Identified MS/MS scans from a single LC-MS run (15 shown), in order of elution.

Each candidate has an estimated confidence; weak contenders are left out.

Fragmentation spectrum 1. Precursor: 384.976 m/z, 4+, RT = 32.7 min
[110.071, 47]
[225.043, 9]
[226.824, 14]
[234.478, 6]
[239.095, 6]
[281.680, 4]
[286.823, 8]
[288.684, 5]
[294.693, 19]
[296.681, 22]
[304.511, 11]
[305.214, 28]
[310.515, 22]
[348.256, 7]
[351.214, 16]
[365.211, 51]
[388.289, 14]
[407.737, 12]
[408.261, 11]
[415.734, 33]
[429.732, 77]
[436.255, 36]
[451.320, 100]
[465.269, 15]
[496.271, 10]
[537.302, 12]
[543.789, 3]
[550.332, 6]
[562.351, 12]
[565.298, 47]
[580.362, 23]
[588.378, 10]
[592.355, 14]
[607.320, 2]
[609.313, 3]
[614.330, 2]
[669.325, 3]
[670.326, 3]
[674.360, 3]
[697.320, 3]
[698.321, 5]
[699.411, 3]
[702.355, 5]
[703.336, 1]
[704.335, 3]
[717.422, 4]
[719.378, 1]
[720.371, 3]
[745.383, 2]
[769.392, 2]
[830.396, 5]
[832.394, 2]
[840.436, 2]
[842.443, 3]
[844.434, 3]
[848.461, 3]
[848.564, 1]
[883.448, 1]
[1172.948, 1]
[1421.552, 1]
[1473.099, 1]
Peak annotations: 451.320 [y1], 429.732 [b4^2+], 365.211 [b3^2+], 110.071 [Imm-H], 436.255 [b1], 305.214 [tag ion], 580.362 [y2], 296.681 [b2^2+], 592.355 [b2], 562.351 [y2-H2O], 408.261 [a1], 286.823 [b4^3+], 281.680 [y2-H2O^2+], 543.789 [b6^2+]
Candidate: (+304.21)-MRHEVEK(+304.21)
Confidence in the match: 0.99
Close rivals: none
Intensity explained: 56% | Cleavages seen: 6 of 6 | Protein's organism: Bdellovibrio bacteriovorus | Precursor neutral mass: 1535.875 Da | Order not shown by the fragments: none

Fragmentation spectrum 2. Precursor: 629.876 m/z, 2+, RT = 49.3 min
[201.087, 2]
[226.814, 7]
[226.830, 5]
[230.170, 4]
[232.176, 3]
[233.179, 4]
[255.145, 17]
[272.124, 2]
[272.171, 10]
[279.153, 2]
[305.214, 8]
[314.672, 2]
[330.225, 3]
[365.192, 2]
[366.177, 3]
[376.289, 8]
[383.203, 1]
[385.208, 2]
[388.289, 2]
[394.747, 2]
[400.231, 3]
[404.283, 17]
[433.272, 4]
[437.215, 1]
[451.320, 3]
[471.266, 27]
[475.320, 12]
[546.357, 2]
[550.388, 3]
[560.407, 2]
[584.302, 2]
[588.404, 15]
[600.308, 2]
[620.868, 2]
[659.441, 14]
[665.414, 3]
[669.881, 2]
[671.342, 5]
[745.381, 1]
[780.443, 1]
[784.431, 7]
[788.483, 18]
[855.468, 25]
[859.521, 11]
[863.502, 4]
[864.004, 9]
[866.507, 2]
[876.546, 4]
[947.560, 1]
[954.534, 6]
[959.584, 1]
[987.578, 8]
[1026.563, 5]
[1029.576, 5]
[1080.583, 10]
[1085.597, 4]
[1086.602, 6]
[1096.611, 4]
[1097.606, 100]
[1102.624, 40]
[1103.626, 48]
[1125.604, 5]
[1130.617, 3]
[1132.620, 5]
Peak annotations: 471.266 [y4], 855.468 [y8], 788.483 [b5], 404.283 [b1], 255.145 [y2-NH3], 588.404 [b3], 659.441 [b4], 475.320 [b2], 859.521 [b6], 272.171 [y2], 305.214 [tag ion], 376.289 [a1], 987.578 [b7], 784.431 [y7], 671.342 [y6], 400.231 [y3], 620.868 [p-H2O^2+], 385.208 [int ALAE], 600.308 [y5], 560.407 [a3], 272.124 [int AEA], 959.584 [a7], 383.203 [y3-NH3]
Candidate: (+304.21)-VALAEAQPR
Confidence in the match: 0.99
Close rivals: none
Intensity explained: 40% | Cleavages seen: 7 of 8 | Protein's organism: Bdellovibrio bacteriovorus | Precursor neutral mass: 1257.737 Da | Order not shown by the fragments: P8-R9

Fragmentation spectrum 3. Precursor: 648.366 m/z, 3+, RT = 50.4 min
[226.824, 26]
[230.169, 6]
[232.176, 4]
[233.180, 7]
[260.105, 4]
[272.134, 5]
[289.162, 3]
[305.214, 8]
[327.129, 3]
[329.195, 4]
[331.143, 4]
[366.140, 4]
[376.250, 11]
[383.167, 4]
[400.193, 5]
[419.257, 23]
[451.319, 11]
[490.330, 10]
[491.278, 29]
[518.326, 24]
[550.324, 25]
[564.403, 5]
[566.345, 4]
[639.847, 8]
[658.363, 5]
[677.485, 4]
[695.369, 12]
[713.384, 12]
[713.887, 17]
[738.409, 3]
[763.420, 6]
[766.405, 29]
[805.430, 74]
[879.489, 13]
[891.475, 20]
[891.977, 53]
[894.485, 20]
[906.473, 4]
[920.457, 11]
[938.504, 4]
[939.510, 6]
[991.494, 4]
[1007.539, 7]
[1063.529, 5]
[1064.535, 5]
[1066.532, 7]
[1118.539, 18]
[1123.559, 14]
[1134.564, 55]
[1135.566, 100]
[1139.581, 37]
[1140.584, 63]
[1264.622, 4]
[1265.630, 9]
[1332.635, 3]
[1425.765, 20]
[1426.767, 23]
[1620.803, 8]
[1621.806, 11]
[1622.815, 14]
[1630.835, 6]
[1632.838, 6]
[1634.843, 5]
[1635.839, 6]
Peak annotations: 550.324 [y6^2+], 518.326 [b2], 419.257 [b1], 1426.767 [y10 isotope], 1425.765 [y10], 713.887 [y10^2+ isotope], 713.384 [y10^2+], 451.319 [y1], 490.330 [a2], 305.214 [tag ion], 566.345 [y2]
Candidate: (+304.21)-NVPGGDYTIRDK(+304.21)
Confidence in the match: 0.90
Close rivals: none
Intensity explained: 18% | Cleavages seen: 5 of 11 | Protein's organism: Bdellovibrio bacteriovorus | Precursor neutral mass: 1942.076 Da | Order not shown by the fragments: P3-D6, Y7-R10
Probable second peptide in the scan: (+304.21)-ADFGAIQNR/2 at m/z 648.35, with 289.162 [y2], 491.278 [b2], 658.363 [y6], 695.369 [b4], 766.405 [b5], 805.430 [y7], 879.489 [b6], 920.457 [y8]

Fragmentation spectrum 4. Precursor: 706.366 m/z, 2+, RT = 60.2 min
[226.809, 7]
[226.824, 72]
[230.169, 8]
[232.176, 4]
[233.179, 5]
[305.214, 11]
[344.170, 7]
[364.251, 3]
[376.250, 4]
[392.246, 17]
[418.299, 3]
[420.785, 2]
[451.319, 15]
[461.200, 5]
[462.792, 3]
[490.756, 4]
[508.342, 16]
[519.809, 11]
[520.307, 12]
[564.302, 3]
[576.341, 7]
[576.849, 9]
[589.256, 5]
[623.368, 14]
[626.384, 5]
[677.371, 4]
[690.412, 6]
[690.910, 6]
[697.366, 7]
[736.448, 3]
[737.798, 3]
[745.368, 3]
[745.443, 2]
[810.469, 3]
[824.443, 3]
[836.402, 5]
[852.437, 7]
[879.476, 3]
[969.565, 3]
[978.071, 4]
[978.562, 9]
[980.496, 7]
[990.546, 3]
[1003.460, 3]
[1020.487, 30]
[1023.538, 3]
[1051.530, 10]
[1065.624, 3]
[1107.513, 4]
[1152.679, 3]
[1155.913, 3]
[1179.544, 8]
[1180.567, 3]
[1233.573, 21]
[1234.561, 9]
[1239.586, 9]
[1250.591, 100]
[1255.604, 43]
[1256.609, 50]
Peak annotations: 1020.487 [y8], 392.246 [b1], 305.214 [tag ion], 1051.530 [b7], 697.366 [p-H2O^2+], 852.437 [b5], 344.170 [y2-NH3], 980.496 [b6], 836.402 [y6], 1003.460 [y8-NH3], 364.251 [a1], 1023.538 [a7], 824.443 [a5]
Candidate: (+304.21)-SPSEFQAWR
Confidence in the match: 0.98
Close rivals: none
Intensity explained: 18% | Cleavages seen: 5 of 8 | Protein's organism: Bdellovibrio bacteriovorus | Precursor neutral mass: 1410.717 Da | Order not shown by the fragments: P2-S3, E4-F5, W8-R9

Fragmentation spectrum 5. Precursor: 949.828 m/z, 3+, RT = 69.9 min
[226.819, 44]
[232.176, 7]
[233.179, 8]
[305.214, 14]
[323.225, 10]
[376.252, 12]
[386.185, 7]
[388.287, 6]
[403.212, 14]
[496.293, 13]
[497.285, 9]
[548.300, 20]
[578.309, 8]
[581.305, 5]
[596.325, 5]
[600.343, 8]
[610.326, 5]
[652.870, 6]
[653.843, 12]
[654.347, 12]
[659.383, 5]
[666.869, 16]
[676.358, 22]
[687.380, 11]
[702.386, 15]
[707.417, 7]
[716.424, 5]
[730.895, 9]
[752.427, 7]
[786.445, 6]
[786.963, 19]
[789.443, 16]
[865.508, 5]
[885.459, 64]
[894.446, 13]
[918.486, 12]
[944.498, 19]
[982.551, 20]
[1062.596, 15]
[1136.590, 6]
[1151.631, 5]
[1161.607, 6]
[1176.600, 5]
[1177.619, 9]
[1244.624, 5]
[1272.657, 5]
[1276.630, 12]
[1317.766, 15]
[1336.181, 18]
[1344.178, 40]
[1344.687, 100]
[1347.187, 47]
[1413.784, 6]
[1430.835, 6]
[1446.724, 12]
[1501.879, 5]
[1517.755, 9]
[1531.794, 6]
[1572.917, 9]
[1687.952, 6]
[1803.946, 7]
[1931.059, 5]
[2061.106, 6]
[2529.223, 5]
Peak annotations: 1062.596 [b7-H2O], 305.214 [tag ion], 496.293 [y9^2+], 654.347 [y12^2+ isotope], 653.843 [y12^2+], 497.285 [y5], 752.427 [b4], 707.417 [y7], 1151.631 [b8], 1244.624 [b20-NH3^2+], 865.508 [b5]
Candidate: (+304.21)-GLNYISQAQFDEADRQPLPGAPR
Confidence in the match: 0.90
Close rivals: none
Intensity explained: 12% | Cleavages seen: 7 of 22 | Protein's organism: Bdellovibrio bacteriovorus | Precursor neutral mass: 2846.462 Da | Order not shown by the fragments: G1-Y4, S6-A8, Q9-D11, E12-D14, R15-Q16, P17-L18, P19-R23
Probable second peptide in the scan: (+304.21)-AGDQIQSGVDAAIK(+304.21)PGNTLPMR/3 at m/z 949.85, with 403.212 [y3], 548.300 [b3], 676.358 [b4], 789.443 [b5], 885.459 [y8], 1317.766 [y9], 1430.835 [y10], 1501.879 [y11], 1572.917 [y12], 1687.952 [y13], 1931.059 [y16]

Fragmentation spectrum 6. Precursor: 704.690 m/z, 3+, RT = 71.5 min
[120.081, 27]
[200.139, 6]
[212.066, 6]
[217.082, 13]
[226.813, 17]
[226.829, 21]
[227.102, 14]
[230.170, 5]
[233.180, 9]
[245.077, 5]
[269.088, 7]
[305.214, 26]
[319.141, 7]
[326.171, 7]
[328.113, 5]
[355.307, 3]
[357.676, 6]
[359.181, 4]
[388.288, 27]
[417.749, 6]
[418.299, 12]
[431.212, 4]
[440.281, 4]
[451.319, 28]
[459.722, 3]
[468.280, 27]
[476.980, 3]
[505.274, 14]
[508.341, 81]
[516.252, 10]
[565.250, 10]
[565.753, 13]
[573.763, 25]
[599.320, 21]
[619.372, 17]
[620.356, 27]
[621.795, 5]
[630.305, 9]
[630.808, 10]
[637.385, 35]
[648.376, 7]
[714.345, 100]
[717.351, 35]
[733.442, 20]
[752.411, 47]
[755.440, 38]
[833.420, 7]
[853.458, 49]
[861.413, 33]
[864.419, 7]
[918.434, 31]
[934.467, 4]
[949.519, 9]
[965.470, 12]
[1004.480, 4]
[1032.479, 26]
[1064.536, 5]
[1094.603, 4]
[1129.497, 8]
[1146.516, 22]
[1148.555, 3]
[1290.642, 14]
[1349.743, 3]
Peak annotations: 714.345 [b3], 508.341 [y2], 853.458 [y5], 752.411 [y4], 637.385 [y3], 861.413 [b4], 918.434 [b5], 451.319 [y1], 120.081 [Imm-F], 468.280 [b1], 620.356 [y3-NH3], 1032.479 [b6], 305.214 [tag ion], 1146.516 [b7], 599.320 [b2], 619.372 [y3-H2O], 217.082 [int TD], 949.519 [y6-NH3], 1129.497 [b7-NH3], 319.141 [int FGN], 833.420 [a4], 245.077 [int DE], 1004.480 [a6], 440.281 [a1]
Candidate: (+304.21)-YMDFGNNLTDEGK(+304.21)
Confidence in the match: 0.99
Close rivals: none
Intensity explained: 61% | Cleavages seen: 12 of 12 | Protein's organism: Bdellovibrio bacteriovorus | Precursor neutral mass: 2111.048 Da | Order not shown by the fragments: none

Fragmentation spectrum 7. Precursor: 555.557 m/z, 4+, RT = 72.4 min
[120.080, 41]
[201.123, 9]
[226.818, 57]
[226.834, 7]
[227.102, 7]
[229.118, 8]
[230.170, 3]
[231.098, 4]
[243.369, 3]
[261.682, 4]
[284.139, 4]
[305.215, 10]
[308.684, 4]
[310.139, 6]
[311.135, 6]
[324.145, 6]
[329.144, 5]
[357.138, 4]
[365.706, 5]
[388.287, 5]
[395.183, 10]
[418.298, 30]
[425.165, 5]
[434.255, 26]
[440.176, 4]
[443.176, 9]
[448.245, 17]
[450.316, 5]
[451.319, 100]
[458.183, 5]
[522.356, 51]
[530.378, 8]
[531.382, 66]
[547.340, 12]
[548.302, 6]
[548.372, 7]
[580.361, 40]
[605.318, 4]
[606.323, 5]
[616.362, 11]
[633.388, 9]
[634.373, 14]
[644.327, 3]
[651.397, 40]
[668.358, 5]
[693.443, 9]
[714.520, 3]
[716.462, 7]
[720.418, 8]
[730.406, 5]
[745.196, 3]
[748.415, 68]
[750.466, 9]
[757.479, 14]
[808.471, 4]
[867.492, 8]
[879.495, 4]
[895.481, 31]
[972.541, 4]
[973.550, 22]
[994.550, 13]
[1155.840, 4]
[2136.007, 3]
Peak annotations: 451.319 [y1], 748.415 [b4], 522.356 [y2], 120.080 [Imm-F], 651.397 [y3], 895.481 [b5], 434.255 [b1], 634.373 [b3], 994.550 [b6], 547.340 [b2], 616.362 [b3-H2O], 305.215 [tag ion], 750.466 [y4], 633.388 [y3-H2O], 201.123 [int LS], 720.418 [a4], 229.118 [int EV], 867.492 [a5], 730.406 [b4-H2O], 231.098 [int TE], 261.682 [y2^2+]
Candidate: (+304.21)-ELSNFVTGSTEVEAK(+304.21)
Confidence in the match: 0.99
Close rivals: none
Intensity explained: 53% | Cleavages seen: 10 of 14 | Protein's organism: Bdellovibrio bacteriovorus | Precursor neutral mass: 2218.199 Da | Order not shown by the fragments: T7-E11
Probable second peptide in the scan: (+304.21)-ILPETDLEK(+304.21)/3 at m/z 556.00, with 531.382 [b2], 580.361 [y2], 693.443 [y3], 757.479 [b4], 808.471 [y4], 973.550 [b6]

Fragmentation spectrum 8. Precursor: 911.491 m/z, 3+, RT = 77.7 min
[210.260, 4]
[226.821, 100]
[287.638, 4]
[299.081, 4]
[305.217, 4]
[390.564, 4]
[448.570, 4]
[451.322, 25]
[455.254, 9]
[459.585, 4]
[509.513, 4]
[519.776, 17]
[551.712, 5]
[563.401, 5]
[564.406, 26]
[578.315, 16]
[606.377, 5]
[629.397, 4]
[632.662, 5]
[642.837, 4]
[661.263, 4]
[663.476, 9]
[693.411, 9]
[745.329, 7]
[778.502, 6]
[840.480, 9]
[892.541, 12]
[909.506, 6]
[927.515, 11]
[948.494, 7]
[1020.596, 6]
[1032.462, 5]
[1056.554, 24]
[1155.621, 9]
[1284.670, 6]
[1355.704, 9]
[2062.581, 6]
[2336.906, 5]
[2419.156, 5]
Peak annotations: 564.406 [y2], 451.322 [y1], 1056.554 [b7], 892.541 [y5], 927.515 [b6], 693.411 [b4], 840.480 [b5], 1155.621 [b8], 663.476 [y3], 1355.704 [b10], 1020.596 [y6], 909.506 [b6-H2O], 778.502 [y4], 1284.670 [b9], 606.377 [b3], 305.217 [tag ion]
Candidate: (+304.21)-ISTSFSEVEASAAQQNDVLK(+304.21)
Confidence in the match: 0.99
Close rivals: none
Intensity explained: 43% | Cleavages seen: 14 of 19 | Protein's organism: Bdellovibrio bacteriovorus | Precursor neutral mass: 2731.451 Da | Order not shown by the fragments: I1-T3, S11-Q14

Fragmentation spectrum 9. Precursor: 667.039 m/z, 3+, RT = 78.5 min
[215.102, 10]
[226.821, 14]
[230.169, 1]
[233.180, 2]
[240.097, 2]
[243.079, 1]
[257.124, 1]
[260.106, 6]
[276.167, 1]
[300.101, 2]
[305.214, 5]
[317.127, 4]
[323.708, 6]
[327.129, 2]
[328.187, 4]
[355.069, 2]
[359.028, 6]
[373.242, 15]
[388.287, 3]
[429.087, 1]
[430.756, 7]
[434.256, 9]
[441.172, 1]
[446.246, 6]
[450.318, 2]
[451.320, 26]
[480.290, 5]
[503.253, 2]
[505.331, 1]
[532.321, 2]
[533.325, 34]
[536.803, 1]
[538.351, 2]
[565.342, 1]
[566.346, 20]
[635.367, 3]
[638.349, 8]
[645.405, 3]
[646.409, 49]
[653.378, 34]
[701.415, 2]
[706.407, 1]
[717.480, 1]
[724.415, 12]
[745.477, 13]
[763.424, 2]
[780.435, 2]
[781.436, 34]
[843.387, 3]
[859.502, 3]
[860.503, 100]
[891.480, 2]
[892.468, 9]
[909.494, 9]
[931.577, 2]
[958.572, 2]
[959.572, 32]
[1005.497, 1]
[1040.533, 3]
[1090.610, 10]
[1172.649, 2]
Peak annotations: 860.503 [b5], 646.409 [b3], 653.378 [y3], 781.436 [y5], 533.325 [b2], 959.572 [b6], 451.320 [y1], 566.346 [y2], 745.477 [b4], 724.415 [y4], 1090.610 [b7], 215.102 [int VD], 434.256 [b1], 909.494 [y6], 892.468 [y6-NH3], 260.106 [int MQ], 446.246 [y6-H2O^2+], 305.214 [tag ion], 317.127 [int MQG], 328.187 [int IVD], 1040.533 [y7], 635.367 [y3-H2O], 931.577 [a6], 763.424 [y5-H2O], 891.480 [y6-H2O], 717.480 [a4], 257.124 [int QGA], 706.407 [y4-H2O], 505.331 [a2]
Candidate: (+304.21)-EVIVDVMQGASDK(+304.21)
Confidence in the match: 0.99
Close rivals: none
Intensity explained: 81% | Cleavages seen: 12 of 12 | Protein's organism: Bdellovibrio bacteriovorus | Precursor neutral mass: 1998.095 Da | Order not shown by the fragments: none

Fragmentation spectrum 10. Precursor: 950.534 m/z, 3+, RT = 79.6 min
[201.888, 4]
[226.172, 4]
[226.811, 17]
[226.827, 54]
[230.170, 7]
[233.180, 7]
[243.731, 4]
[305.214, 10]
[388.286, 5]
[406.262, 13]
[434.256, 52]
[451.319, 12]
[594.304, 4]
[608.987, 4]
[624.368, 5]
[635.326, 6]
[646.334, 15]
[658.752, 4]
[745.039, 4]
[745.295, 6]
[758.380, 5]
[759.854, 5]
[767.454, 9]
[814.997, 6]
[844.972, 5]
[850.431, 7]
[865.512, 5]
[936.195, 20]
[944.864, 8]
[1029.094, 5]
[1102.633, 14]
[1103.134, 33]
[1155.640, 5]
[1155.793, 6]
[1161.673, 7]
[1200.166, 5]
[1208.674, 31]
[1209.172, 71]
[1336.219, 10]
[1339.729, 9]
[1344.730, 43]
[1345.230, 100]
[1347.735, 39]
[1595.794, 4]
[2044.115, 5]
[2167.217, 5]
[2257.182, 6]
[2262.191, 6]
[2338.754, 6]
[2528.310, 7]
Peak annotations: 1209.172 [y19^2+ isotope], 434.256 [b1], 1103.134 [y17^2+ isotope], 1208.674 [y19^2+], 646.334 [b3], 1102.633 [y17^2+], 406.262 [a1], 451.319 [y1], 305.214 [tag ion], 767.454 [y4], 944.864 [p-NH3^3+], 850.431 [b5], 1161.673 [y8], 814.997 [y12^2+], 1200.166 [b19^2+], 844.972 [b12^2+], 1029.094 [y16^2+]
Candidate: (+304.21)-EPDFGIEEVVIRPTPVTTNK(+304.21)
Confidence in the match: 0.90
Close rivals: none
Intensity explained: 42% | Cleavages seen: 8 of 19 | Protein's organism: Bdellovibrio bacteriovorus | Precursor neutral mass: 2848.580 Da | Order not shown by the fragments: P2-D3, I6-E8, V9-R12, P13-V16, T17-N19

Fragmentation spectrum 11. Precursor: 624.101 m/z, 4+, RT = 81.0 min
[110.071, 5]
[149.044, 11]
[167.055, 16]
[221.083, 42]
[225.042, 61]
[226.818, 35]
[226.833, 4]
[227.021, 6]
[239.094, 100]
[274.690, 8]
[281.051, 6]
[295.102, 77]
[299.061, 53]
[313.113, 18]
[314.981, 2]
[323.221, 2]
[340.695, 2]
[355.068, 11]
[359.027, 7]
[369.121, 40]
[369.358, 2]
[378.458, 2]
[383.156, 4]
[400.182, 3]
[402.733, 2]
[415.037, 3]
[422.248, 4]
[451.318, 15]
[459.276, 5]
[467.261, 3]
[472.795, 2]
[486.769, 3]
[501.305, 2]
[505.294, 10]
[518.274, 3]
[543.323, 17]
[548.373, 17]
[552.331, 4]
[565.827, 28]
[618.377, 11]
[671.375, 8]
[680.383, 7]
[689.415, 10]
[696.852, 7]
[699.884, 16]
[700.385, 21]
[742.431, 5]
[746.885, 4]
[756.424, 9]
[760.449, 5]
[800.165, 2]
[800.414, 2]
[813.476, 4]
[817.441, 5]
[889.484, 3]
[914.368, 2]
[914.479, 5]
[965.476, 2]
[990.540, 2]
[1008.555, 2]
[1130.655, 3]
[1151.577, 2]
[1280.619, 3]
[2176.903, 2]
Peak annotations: 548.373 [y2], 451.318 [y1], 618.377 [b3], 505.294 [b2], 689.415 [b4], 274.690 [y2^2+], 110.071 [Imm-H], 914.479 [b14-NH3^2+], 760.449 [b5], 990.540 [b7]
Candidate: (+304.21)-AELAATELVEHQFTTPK(+304.21)
Confidence in the match: 0.90
Close rivals: none
Intensity explained: 11% | Cleavages seen: 7 of 16 | Protein's organism: Bdellovibrio bacteriovorus | Precursor neutral mass: 2492.375 Da | Order not shown by the fragments: A1-E2, T6-E7, L8-T15
Probable second peptide in the scan: (+304.21)-RQEILGEPNGILVIEDFAHHPTAVR/5 at m/z 623.95, with 543.323 [y5], 680.383 [y6], 817.441 [y7], 1130.655 [b7]

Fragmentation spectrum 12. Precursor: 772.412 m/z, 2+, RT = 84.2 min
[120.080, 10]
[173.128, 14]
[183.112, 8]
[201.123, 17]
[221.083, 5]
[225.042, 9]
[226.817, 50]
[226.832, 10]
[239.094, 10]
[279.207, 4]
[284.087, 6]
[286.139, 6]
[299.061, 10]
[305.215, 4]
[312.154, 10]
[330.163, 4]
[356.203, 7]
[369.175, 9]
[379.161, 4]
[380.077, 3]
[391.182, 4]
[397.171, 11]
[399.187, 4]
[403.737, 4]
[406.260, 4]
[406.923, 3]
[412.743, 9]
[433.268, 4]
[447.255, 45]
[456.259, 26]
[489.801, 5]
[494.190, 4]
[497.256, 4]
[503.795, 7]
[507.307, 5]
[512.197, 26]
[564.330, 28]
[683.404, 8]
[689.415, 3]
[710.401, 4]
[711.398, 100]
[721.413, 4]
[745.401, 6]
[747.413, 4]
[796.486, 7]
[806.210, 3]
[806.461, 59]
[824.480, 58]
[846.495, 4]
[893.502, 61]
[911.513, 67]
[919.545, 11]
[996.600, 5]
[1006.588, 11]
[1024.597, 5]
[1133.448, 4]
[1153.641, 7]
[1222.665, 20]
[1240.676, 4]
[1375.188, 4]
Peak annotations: 711.398 [b4], 911.513 [b6], 893.502 [b6-H2O], 824.480 [b5], 564.330 [b3], 1222.665 [b9-H2O], 201.123 [int IS], 173.128 [int IS-CO], 1006.588 [b7-H2O], 312.154 [int SIE-H2O], 120.080 [Imm-F], 683.404 [a4], 183.112 [int IS-H2O], 1153.641 [b8], 796.486 [a5], 286.139 [y3-H2O], 996.600 [a7], 1024.597 [b7], 507.307 [b2], 330.163 [int SIE], 1240.676 [b9], 391.182 [y4], 305.215 [tag ion], 406.260 [b1]
Candidate: (+304.21)-TTGFISIESLGD
Confidence in the match: 0.99
Close rivals: none
Intensity explained: 55% | Cleavages seen: 9 of 11 | Protein's organism: Bdellovibrio bacteriovorus | Precursor neutral mass: 1542.809 Da | Order not shown by the fragments: L10-D12

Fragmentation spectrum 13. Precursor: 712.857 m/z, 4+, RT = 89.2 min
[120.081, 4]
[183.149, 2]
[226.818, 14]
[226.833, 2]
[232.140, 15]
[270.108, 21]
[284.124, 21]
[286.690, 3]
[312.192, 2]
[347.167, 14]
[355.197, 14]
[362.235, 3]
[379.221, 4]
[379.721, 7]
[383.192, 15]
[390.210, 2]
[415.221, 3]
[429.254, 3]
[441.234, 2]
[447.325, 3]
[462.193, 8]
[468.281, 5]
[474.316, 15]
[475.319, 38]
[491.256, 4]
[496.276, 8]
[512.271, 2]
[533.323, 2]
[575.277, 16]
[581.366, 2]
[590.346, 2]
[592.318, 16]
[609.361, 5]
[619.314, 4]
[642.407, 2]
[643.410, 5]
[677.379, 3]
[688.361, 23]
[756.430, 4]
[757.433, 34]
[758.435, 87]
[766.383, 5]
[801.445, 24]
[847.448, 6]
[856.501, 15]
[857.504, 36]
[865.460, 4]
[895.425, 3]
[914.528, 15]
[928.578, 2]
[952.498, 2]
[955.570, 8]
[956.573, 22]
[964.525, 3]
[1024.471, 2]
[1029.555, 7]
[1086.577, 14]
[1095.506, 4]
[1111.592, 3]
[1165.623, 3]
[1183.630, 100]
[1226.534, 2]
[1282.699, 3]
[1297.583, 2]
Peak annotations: 847.448 [b6-H2O], 766.383 [y6], 619.314 [y5], 1095.506 [y9], 865.460 [b6], 491.256 [y4], 120.081 [Imm-F], 895.425 [y7], 964.525 [b7], 1111.592 [b8], 677.379 [b4], 1226.534 [y10], 1024.471 [y8], 590.346 [b3], 533.323 [b2], 390.210 [y3], 1297.583 [y11]
Candidate: (+304.21)-IDGSSTVFPITEAMAEEFQTSQR
Confidence in the match: 0.90
Close rivals: none
Intensity explained: 7% | Cleavages seen: 15 of 22 | Protein's organism: Bdellovibrio bacteriovorus | Precursor neutral mass: 2847.399 Da | Order not shown by the fragments: I1-D2, S5-T6, P9-E12, S21-R23
Probable second peptide in the scan: (+304.21)-GLPADVVPGDILLLDDGR/3 at m/z 713.74, with 232.140 [y2], 347.167 [y3], 462.193 [y4], 475.319 [b2], 575.277 [y5], 643.410 [b4], 688.361 [y6], 758.435 [b5], 801.445 [y7], 857.504 [b6], 914.528 [y8], 956.573 [b7], 1029.555 [y9], 1086.577 [y10], 1183.630 [y11], 1282.699 [y12]

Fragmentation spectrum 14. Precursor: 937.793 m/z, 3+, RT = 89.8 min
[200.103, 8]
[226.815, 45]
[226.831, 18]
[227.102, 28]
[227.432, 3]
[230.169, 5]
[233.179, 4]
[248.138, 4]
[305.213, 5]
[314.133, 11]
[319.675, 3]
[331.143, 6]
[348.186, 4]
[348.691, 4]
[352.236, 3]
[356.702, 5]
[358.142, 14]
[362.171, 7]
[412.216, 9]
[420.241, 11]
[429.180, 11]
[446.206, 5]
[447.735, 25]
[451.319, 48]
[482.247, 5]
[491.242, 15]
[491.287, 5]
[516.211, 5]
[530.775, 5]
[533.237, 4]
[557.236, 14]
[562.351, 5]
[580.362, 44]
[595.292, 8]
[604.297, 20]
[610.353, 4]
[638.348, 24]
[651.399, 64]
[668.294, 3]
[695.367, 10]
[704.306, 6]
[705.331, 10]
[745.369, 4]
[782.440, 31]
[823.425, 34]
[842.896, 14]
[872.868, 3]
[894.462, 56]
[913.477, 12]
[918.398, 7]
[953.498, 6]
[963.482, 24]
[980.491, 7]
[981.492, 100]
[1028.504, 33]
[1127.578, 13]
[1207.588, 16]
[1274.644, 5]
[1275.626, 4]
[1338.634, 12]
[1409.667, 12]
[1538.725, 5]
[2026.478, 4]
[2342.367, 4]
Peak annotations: 981.492 [b7], 651.399 [y3], 894.462 [b6], 451.319 [y1], 580.362 [y2], 823.425 [b5], 1028.504 [y6], 782.440 [y4], 227.102 [int PE], 638.348 [b3], 963.482 [b7-H2O], 1207.588 [b9], 358.142 [int PEM], 557.236 [int PEMAQ], 1127.578 [y7], 1409.667 [b11], 913.477 [y5], 1338.634 [b10], 429.180 [int PEMA], 420.241 [b1], 314.133 [int SPE], 695.367 [b4], 200.103 [int QA], 362.171 [int FVD], 331.143 [int MAQ], 953.498 [a7], 704.306 [int PEMAQF], 305.213 [tag ion], 1274.644 [y8], 562.351 [y2-H2O], 610.353 [a3]
Candidate: (+304.21)-DAFGQASPEMAQFVDMMAEK(+304.21)
Confidence in the match: 0.99
Close rivals: none
Intensity explained: 71% | Cleavages seen: 17 of 19 | Protein's organism: Bdellovibrio bacteriovorus | Precursor neutral mass: 2810.357 Da | Order not shown by the fragments: A2-F3, P8-E9

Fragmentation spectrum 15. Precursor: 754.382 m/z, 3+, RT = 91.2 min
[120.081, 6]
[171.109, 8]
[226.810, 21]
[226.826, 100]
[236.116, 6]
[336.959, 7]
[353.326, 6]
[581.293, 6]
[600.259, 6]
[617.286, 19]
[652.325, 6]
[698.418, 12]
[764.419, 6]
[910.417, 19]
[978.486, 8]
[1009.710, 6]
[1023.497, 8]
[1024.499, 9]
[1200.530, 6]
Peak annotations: 910.417 [b5], 617.286 [y5], 1024.499 [b6 isotope], 1023.497 [b6], 978.486 [y8], 652.325 [b3], 581.293 [b2], 600.259 [y5-NH3], 120.081 [Imm-F]
Candidate: (+304.21)-M(+15.99)EAEELFLTFLPSEER
Confidence in the match: 0.90
Close rivals: none
Intensity explained: 33% | Cleavages seen: 6 of 15 | Protein's organism: Bdellovibrio bacteriovorus | Precursor neutral mass: 2260.124 Da | Order not shown by the fragments: M1-E2, F7-L8, T9-L11, P12-R16

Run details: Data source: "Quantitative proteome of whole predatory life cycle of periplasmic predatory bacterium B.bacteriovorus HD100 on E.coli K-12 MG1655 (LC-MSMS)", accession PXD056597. Species sampled: Bdellovibrio bacteriovorus HD100. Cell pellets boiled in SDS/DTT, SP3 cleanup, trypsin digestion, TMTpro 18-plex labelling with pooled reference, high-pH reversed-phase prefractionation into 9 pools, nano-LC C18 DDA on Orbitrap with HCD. Conditions of this sample: strain: HD100 and K-12 MG1655; material: cell pellet; genotype: wild type; medium: Ca/HEPES buffer. The protease used was trypsin. Which instrument? Orbitrap Fusion Lumos.